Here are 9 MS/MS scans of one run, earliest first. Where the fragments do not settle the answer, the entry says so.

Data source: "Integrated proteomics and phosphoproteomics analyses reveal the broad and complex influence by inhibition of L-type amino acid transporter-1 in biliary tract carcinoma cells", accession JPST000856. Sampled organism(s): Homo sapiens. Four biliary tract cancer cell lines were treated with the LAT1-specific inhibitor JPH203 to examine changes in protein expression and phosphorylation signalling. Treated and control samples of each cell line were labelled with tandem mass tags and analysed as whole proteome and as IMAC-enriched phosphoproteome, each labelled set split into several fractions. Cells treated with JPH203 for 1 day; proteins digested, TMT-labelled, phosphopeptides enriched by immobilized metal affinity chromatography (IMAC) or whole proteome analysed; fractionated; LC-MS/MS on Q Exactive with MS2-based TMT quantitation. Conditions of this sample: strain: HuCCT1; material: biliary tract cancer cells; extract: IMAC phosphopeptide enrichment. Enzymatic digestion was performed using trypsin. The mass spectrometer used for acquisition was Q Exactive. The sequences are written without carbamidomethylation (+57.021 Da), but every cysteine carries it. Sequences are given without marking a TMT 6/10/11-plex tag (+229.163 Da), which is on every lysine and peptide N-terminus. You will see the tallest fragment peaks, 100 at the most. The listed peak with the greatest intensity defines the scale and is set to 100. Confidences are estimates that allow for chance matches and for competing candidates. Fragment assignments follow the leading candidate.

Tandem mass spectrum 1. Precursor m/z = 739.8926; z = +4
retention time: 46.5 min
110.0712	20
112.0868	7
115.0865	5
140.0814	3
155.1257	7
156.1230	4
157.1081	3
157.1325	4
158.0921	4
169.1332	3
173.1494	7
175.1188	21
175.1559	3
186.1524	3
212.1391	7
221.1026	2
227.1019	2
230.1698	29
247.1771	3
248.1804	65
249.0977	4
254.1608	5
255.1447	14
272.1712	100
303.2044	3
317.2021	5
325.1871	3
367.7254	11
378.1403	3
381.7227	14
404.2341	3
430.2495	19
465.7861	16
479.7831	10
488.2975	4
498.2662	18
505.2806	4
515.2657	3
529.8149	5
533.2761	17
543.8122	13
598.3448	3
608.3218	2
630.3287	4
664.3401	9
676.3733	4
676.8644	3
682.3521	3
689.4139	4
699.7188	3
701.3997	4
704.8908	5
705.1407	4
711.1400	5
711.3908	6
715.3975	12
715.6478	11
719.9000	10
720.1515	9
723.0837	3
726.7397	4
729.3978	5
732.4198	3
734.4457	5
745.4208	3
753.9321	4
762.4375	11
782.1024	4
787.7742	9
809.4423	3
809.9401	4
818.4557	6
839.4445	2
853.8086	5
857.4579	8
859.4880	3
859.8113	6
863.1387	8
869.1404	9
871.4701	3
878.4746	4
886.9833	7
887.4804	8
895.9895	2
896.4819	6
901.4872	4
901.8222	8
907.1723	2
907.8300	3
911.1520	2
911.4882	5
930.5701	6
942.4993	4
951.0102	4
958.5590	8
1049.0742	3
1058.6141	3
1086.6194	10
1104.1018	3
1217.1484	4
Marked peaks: [(175.1188, "y1"), (951.0102, "y18²⁺"), (1049.0742, "y20²⁺"), (699.7188, "y20³⁺"), (317.2021, "b1"), (404.2341, "b2"), (762.4375, "b6"), (859.4880, "b7"), (958.5590, "b8"), (809.4423, "b15²⁺"), (158.0921, "y1-NH3"), (942.4993, "y18-NH3²⁺"), (110.0712, "imm H"), (112.0868, "imm R-NH3"), (809.9401, "b15²⁺ M+1")]
Peptide: SSGLSTPVPPSAGHLAHVREQMAGALR at M+1, long shot, 30%

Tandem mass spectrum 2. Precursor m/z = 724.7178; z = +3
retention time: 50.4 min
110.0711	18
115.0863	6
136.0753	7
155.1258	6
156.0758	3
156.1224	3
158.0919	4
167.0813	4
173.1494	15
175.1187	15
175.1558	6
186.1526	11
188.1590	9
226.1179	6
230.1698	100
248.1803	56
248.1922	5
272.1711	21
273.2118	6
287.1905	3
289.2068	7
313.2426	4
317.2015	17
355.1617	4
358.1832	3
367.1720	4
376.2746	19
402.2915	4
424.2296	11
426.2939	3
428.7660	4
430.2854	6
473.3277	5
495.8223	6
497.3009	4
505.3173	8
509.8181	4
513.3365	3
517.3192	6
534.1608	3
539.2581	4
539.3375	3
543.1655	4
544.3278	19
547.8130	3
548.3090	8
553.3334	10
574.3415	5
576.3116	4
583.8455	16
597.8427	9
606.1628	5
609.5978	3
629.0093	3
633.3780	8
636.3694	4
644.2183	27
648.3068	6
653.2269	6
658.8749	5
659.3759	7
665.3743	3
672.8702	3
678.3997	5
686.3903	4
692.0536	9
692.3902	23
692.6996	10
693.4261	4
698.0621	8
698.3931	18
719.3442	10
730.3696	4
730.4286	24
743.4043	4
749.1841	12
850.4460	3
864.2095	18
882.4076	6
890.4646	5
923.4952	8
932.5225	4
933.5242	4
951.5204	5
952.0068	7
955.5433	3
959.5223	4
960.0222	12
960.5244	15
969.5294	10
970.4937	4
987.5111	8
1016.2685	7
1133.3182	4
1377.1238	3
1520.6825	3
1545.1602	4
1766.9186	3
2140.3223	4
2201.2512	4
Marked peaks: [(376.2746, "y1"), (505.3173, "y2"), (633.3780, "y3"), (730.4286, "y4"), (890.4646, "y5"), (987.5111, "y6"), (317.2015, "b1"), (430.2854, "b2"), (517.3192, "b3"), (574.3415, "b4"), (509.8181, "b6²⁺"), (970.4937, "y6-NH3"), (544.3278, "b7-H3PO4²⁺"), (672.8702, "b9-H3PO4²⁺"), (289.2068, "a1"), (402.2915, "a2"), (692.0536, "parent-H3PO4³⁺"), (230.1698, "cleaved tag")]
Peptide: SLSGSKS[Phospho]PCPQEK, very likely, 95%

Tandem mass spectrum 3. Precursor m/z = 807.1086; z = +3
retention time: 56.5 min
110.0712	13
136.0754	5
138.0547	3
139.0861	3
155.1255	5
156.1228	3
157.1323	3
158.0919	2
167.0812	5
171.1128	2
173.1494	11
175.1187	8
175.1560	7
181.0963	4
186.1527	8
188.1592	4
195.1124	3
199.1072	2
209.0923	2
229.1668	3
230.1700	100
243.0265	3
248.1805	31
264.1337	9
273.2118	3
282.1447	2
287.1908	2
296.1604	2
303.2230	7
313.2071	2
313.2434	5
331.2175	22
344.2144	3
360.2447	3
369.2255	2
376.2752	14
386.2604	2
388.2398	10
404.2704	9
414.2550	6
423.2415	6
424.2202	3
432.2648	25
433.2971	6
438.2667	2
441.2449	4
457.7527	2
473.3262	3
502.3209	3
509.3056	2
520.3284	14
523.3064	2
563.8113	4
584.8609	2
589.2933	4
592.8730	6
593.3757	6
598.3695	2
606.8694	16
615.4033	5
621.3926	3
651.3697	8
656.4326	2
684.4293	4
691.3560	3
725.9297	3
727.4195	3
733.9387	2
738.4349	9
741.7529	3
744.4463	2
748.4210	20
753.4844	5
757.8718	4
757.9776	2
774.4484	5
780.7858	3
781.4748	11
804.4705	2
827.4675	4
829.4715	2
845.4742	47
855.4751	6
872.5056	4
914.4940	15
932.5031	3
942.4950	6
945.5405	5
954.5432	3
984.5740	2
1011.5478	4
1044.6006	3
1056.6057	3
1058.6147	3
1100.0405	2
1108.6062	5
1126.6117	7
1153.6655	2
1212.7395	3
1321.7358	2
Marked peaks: [(376.2752, "y1"), (433.2971, "y2"), (520.3284, "y3"), (651.3697, "y4"), (748.4210, "y5"), (845.4742, "y6"), (423.2415, "y6²⁺"), (331.2175, "b1"), (432.2648, "b2"), (727.4195, "b5"), (855.4751, "b6"), (1212.7395, "b7"), (606.8694, "b7²⁺"), (502.3209, "y3-H2O"), (827.4675, "y6-H2O"), (914.4940, "y7-H3PO4"), (457.7527, "y7-H3PO4²⁺"), (1011.5478, "y8-H3PO4"), (1108.6062, "y9-H3PO4"), (414.2550, "b2-H2O"), (738.4349, "b10-H3PO4²⁺"), (303.2230, "a1"), (404.2704, "a2"), (296.1604, "internal TPP"), (424.2202, "internal PPTQ"), (781.4748, "internal PPTQK"), (230.1700, "cleaved tag")]
Peptide: TTPPTQKPPS[Phospho]PPMSGK at M+1, near certain, 99%

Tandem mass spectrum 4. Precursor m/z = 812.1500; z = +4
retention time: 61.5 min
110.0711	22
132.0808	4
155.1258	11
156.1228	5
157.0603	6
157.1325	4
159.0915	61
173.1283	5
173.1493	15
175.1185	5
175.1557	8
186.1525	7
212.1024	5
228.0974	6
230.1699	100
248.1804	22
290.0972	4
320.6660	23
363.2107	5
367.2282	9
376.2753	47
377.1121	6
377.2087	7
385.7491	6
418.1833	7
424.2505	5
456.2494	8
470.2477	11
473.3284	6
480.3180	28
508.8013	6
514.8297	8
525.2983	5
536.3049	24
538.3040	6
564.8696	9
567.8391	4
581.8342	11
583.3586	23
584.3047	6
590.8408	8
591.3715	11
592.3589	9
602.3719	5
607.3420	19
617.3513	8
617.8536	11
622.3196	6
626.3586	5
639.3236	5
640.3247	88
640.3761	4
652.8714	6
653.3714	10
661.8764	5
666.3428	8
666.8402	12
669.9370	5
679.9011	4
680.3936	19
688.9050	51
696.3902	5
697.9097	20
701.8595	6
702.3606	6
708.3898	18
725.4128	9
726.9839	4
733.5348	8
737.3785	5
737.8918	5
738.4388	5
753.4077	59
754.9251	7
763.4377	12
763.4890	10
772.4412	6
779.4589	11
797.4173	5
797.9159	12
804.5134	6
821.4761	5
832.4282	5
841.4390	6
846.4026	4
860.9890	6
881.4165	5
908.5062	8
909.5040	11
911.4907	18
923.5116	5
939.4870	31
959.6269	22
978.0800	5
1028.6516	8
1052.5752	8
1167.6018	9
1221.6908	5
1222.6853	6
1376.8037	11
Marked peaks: [(376.2753, "y1"), (536.3049, "y2"), (607.3420, "y3"), (708.3898, "y4"), (821.4761, "y5"), (908.5062, "y6"), (666.3428, "b8²⁺"), (701.8595, "b9²⁺"), (846.4026, "b12²⁺"), (385.7491, "b4-H3PO4²⁺"), (581.8342, "b7-H3PO4²⁺"), (617.3513, "b8-H3PO4²⁺"), (652.8714, "b9-H3PO4²⁺"), (696.3902, "b10-H3PO4²⁺"), (797.4173, "b12-H3PO4²⁺"), (230.1699, "cleaved tag"), (617.8536, "b8-H3PO4²⁺ M+1"), (653.3714, "b9-H3PO4²⁺ M+1"), (666.8402, "b8²⁺ M+1"), (702.3606, "b9²⁺ M+1"), (797.9159, "b12-H3PO4²⁺ M+1"), (909.5040, "y6 M+1")]
Peptide: KGGS[Phospho]YTQAASSDSAQGSDVSLTACK at M+2, very likely, 90% / KGGSYT[Phospho]QAASSDSAQGSDVSLTACK at M+2, long shot, 10%
The fragments leave the site open.

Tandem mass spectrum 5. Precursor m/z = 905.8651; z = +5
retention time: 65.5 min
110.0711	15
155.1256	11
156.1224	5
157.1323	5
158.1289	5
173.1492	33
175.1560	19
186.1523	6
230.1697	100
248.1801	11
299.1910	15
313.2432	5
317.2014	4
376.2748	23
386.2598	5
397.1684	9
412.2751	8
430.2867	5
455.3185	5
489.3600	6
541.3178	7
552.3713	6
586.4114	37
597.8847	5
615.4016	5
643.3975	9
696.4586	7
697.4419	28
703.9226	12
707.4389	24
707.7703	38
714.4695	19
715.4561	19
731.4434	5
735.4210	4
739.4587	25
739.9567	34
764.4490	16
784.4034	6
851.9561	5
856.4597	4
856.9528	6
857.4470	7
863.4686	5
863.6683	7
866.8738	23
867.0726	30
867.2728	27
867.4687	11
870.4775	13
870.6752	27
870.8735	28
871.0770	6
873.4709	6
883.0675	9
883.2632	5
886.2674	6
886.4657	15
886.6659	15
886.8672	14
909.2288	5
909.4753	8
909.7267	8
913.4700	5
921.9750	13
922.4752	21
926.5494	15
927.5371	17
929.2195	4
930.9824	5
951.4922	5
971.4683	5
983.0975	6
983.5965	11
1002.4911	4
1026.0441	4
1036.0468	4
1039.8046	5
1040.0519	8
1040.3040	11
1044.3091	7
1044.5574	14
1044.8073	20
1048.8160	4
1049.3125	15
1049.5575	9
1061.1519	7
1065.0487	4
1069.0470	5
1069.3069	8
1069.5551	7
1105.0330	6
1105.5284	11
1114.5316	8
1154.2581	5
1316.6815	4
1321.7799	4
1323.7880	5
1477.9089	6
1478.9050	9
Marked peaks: [(376.2748, "y1"), (489.3600, "y2"), (586.4114, "y3"), (714.4695, "y4"), (926.5494, "y6"), (1477.9089, "y9"), (739.4587, "y9²⁺"), (707.4389, "y13³⁺"), (397.1684, "b1"), (784.4034, "b9²⁺"), (1048.8160, "b20³⁺"), (696.4586, "y4-H2O"), (697.4419, "y4-NH3"), (412.2751, "b2-H3PO4"), (541.3178, "b3-H3PO4"), (735.4210, "b9-H3PO4²⁺"), (921.9750, "b12-H3PO4²⁺"), (552.3713, "internal KPP"), (643.3975, "internal PTSK"), (764.4490, "internal PPKPD"), (110.0711, "imm H"), (230.1697, "cleaved tag"), (707.7703, "y13³⁺ M+1"), (739.9567, "y9²⁺ M+1"), (922.4752, "b12-H3PO4²⁺ M+1"), (1478.9050, "y9 M+1")]
Peptide: S[Phospho]LENETLNKEEDCHS[Phospho]PTSKPPKPDQPLK at M+1, likely, 70% / S[Phospho]LENETLNKEEDCHSPTS[Phospho]KPPKPDQPLK at M+1, long shot, 10% / S[Phospho]LENETLNKEEDCHSPT[Phospho]SKPPKPDQPLK at M+1, long shot, 10% / SLENET[Phospho]LNKEEDCHS[Phospho]PTSKPPKPDQPLK at M+1, long shot, 5%
The fragments leave the site open.

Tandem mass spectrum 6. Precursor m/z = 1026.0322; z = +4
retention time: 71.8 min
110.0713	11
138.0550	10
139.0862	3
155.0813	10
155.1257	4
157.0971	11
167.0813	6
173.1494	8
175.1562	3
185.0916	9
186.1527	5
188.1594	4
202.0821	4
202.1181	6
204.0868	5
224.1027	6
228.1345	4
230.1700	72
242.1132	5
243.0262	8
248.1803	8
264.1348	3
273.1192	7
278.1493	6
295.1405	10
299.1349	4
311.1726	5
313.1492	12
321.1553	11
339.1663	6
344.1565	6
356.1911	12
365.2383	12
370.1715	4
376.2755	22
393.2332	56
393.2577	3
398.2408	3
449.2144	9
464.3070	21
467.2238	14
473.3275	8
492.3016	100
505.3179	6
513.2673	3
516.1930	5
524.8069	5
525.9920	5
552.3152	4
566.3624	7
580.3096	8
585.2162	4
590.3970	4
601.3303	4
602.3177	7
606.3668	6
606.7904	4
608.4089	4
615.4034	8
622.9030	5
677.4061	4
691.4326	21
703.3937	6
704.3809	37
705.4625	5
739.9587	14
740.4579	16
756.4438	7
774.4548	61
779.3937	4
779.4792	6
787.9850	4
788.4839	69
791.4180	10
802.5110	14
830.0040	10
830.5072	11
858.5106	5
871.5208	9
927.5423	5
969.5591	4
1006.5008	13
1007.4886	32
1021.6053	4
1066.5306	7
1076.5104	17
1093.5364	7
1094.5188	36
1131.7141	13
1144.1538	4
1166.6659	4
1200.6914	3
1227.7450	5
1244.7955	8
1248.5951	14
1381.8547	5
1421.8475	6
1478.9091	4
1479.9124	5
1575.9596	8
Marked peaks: [(376.2755, "y1"), (505.3179, "y2"), (606.3668, "y3"), (677.4061, "y4"), (774.4548, "y5"), (1131.7141, "y6"), (566.3624, "y6²⁺"), (1244.7955, "y7"), (622.9030, "y7²⁺"), (1381.8547, "y8"), (691.4326, "y8²⁺"), (1478.9091, "y9"), (739.9587, "y9²⁺"), (1575.9596, "y10"), (788.4839, "y10²⁺"), (525.9920, "y10³⁺"), (393.2332, "b1"), (492.3016, "b2"), (704.3809, "b4"), (791.4180, "b5"), (1007.4886, "b7"), (1094.5188, "b8"), (1248.5951, "b10"), (756.4438, "y5-H2O"), (779.4792, "y10-H2O²⁺"), (830.0040, "y11-H2O²⁺"), (1076.5104, "b8-H2O"), (365.2383, "a1"), (464.3070, "a2"), (1066.5306, "a8"), (155.0813, "internal PG"), (157.0971, "internal SP-CO"), (167.0813, "internal SP-H2O"), (185.0916, "internal SP"), (202.0821, "internal SN"), (224.1027, "internal SPG-H2O"), (228.1345, "internal VQ"), (242.1132, "internal SPG"), (273.1192, "internal SNA"), (339.1663, "internal SPGP"), (344.1565, "internal SNAA"), (356.1911, "internal NAAV"), (516.1930, "internal PN[Deamidated]STD"), (608.4089, "internal HLK"), (705.4625, "internal PHLK"), (802.5110, "internal PPHLK"), (110.0713, "imm H"), (230.1700, "cleaved tag"), (740.4579, "y9²⁺ M+1"), (830.5072, "y11-H2O²⁺ M+1"), (1479.9124, "y9 M+1")]
Peptide: YVPN[Deamidated]STDSPGPS[Phospho]QISNAAVQTTPPHLKPATEK, very likely, 90%

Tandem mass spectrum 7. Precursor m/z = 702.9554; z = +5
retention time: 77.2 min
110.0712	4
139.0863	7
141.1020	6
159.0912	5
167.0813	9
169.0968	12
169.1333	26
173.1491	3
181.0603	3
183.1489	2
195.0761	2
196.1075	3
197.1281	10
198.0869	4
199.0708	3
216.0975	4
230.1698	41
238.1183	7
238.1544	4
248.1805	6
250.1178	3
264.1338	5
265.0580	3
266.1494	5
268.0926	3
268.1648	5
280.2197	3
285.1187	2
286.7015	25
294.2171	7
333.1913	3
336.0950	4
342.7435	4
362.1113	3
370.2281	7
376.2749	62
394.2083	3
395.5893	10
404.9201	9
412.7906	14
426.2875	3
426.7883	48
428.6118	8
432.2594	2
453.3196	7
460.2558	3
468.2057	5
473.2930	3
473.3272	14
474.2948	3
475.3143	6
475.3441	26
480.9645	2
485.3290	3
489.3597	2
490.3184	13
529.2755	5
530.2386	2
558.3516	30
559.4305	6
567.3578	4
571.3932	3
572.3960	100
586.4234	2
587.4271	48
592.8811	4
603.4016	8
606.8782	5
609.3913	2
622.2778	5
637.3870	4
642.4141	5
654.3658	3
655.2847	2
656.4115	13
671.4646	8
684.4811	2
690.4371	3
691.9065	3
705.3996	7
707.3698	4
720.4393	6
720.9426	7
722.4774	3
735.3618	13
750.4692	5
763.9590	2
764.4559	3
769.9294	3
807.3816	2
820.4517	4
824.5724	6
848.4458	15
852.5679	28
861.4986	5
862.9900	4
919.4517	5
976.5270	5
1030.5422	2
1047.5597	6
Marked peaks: [(376.2749, "y1"), (475.3441, "y2"), (572.3960, "y3"), (286.7015, "y3²⁺"), (671.4646, "y4"), (587.4271, "b1"), (294.2171, "b1²⁺"), (684.4811, "b2"), (342.7435, "b2²⁺"), (852.5679, "b4"), (426.7883, "b4²⁺"), (475.3143, "b5²⁺"), (705.3996, "b9²⁺"), (558.3516, "b7-H3PO4²⁺"), (606.8782, "b8-H3PO4²⁺"), (656.4115, "b9-H3PO4²⁺"), (720.4393, "b10-H3PO4²⁺"), (763.9590, "b11-H3PO4²⁺"), (559.4305, "a1"), (824.5724, "a4"), (141.1020, "internal PA-CO"), (169.0968, "internal PA"), (169.1333, "internal PV-CO"), (197.1281, "internal PV"), (198.0869, "internal QS-H2O"), (216.0975, "internal QS"), (265.0580, "internal PS[Phospho]"), (266.1494, "internal PPA"), (268.1648, "internal PAV"), (336.0950, "internal S[Phospho]PA"), (362.1113, "internal PPS[Phospho]"), (460.2558, "internal PPAPP"), (159.0912, "imm W"), (230.1698, "cleaved tag"), (720.9426, "b10-H3PO4²⁺ M+1"), (764.4559, "b11-H3PO4²⁺ M+1")]
Peptide: KPPAPPS[Phospho]PVQSQS[Phospho]PSTNWS[Phospho]PAVPVK, toss-up, 55% / KPPAPPS[Phospho]PVQSQSPS[Phospho]TNWS[Phospho]PAVPVK, long shot, 15% / KPPAPPS[Phospho]PVQSQSPST[Phospho]NWS[Phospho]PAVPVK, long shot, 10% / KPPAPPS[Phospho]PVQSQS[Phospho]PS[Phospho]TNWSPAVPVK, long shot, 5%
The fragments leave the site open.

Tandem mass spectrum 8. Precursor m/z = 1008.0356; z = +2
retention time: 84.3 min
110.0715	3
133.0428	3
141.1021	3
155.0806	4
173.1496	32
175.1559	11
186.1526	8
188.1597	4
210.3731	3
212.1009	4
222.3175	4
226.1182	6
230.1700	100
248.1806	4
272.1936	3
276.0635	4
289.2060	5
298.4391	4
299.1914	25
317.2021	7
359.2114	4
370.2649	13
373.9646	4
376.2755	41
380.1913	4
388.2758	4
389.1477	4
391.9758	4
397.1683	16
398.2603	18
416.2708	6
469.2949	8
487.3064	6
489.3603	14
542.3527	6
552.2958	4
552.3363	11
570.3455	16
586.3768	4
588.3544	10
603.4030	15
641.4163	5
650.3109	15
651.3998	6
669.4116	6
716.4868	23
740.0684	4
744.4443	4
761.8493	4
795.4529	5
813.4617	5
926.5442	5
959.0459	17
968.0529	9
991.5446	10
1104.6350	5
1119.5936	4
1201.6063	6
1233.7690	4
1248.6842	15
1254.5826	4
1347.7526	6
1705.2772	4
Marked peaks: [(376.2755, "y1"), (489.3603, "y2"), (603.4030, "y3"), (716.4868, "y4"), (991.5446, "y6"), (1104.6350, "y7"), (1248.6842, "y9"), (1347.7526, "y10"), (397.1683, "b1"), (586.3768, "y3-NH3"), (398.2603, "b2-H3PO4"), (469.2949, "b3-H3PO4"), (570.3455, "b4-H3PO4"), (650.3109, "b4-H2O"), (669.4116, "b5-H3PO4"), (813.4617, "b7-H3PO4"), (926.5442, "b8-H3PO4"), (1201.6063, "b10-H3PO4"), (959.0459, "parent-H3PO4²⁺"), (389.1477, "internal ICD"), (133.0428, "imm C(cam)"), (230.1700, "cleaved tag")]
Peptide: S[Phospho]VATVGSICDLNLK, likely, 80% / SVAT[Phospho]VGSICDLNLK, long shot, 10%
The fragments leave the site open.

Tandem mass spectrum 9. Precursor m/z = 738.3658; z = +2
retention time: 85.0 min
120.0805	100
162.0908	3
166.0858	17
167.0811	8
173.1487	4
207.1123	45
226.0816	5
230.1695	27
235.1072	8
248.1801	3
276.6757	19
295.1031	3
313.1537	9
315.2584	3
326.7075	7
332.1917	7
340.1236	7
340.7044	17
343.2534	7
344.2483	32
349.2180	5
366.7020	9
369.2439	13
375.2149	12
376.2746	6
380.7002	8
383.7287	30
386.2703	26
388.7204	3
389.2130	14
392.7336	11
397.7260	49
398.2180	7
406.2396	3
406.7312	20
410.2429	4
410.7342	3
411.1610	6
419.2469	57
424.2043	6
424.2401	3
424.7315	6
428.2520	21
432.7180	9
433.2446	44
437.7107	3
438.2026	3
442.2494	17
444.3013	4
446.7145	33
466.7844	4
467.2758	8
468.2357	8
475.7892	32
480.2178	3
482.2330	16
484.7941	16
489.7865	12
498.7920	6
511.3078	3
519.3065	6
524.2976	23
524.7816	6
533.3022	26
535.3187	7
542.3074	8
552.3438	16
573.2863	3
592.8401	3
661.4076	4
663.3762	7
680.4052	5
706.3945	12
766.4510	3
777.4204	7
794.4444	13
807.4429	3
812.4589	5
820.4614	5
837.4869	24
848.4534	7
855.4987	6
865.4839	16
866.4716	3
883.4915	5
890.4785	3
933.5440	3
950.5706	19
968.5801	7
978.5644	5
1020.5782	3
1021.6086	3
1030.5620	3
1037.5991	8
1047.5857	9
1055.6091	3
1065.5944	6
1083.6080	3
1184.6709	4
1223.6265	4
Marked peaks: [(166.0858, "y1"), (313.1537, "y2"), (386.2703, "b1"), (446.7145, "b5²⁺"), (482.2330, "b6²⁺"), (552.3438, "b3-H3PO4"), (680.4052, "b4-H3PO4"), (794.4444, "b5-H3PO4"), (397.7260, "b5-H3PO4²⁺"), (437.7107, "b5-H2O²⁺"), (438.2026, "b5-NH3²⁺"), (865.4839, "b6-H3PO4"), (433.2446, "b6-H3PO4²⁺"), (978.5644, "b7-H3PO4"), (489.7865, "b7-H3PO4²⁺"), (1065.5944, "b8-H3PO4"), (533.3022, "b8-H3PO4²⁺"), (573.2863, "b8-H2O²⁺"), (120.0805, "imm F"), (230.1695, "cleaved tag")]
Peptide: RPS[Phospho]QNAISFF, near certain, 99%